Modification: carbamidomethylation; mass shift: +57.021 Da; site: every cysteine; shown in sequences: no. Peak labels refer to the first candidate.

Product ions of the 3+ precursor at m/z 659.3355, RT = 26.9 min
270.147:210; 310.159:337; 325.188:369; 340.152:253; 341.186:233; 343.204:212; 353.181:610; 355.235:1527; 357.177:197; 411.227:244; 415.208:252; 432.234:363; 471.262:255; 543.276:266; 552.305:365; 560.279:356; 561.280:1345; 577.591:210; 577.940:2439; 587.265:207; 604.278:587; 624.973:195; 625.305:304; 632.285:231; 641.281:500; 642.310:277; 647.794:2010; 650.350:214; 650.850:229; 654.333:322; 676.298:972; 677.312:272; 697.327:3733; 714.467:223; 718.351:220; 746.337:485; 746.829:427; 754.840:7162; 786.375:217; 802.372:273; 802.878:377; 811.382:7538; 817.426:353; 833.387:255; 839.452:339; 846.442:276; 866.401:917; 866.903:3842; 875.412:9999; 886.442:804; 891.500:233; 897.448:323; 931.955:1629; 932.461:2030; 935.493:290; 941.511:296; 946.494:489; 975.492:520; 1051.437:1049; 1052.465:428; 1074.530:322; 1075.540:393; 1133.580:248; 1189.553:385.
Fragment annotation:
m/z 355.235: b(3)
m/z 357.177: int. QLD
m/z 415.208: y(3)-NH3
m/z 432.234: y(3)
m/z 561.280: y(4)
m/z 604.278: y(9)++
m/z 647.794: y(10)++
m/z 650.850: b(11)++
m/z 676.298: y(5)
m/z 697.327: y(11)++
m/z 746.337: y(12)-NH3++
m/z 754.840: y(12)++
m/z 802.372: y(13)-H2O++
m/z 802.878: y(13)-NH3++
m/z 811.382: y(13)++
m/z 866.401: y(14)-H2O++
m/z 866.903: y(14)-NH3++
m/z 875.412: y(14)++
m/z 931.955: y(15)++
m/z 932.461: y(15)++ isotope
m/z 1051.437: y(8)
Best candidate: LLQLDVSRPYDDEWAR - 0.99
Mods: none | Calculated monoisotopic mass: 1974.9799 Da | Mass error: +2.4 ppm | Explained intensity: 74% | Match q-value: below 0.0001 | Protein: TIGR04552 family protein (MXAN_4858, Q1D2V7) | Protein's organism: Myxococcus xanthus | Neutral mass: 1974.985 Da | Residues the ladder does not order: P9-D11, W14-R16

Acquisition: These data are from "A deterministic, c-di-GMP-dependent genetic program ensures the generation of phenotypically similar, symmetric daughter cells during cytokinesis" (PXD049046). Sampled organism(s): Myxococcus xanthus. Experimental condition: material: cells; treatment: biotin 100 µM and cephalexin 35 µg/ml; time: 4 h; medium: 1% CTT liquid medium; extract: streptavidin enrichment of biotinylated proteins, on-bead tryptic digest. Enzymatic digestion was performed using trypsin. The mass spectrometer used was Orbitrap Exploris 480, with HCD as the fragmentation method.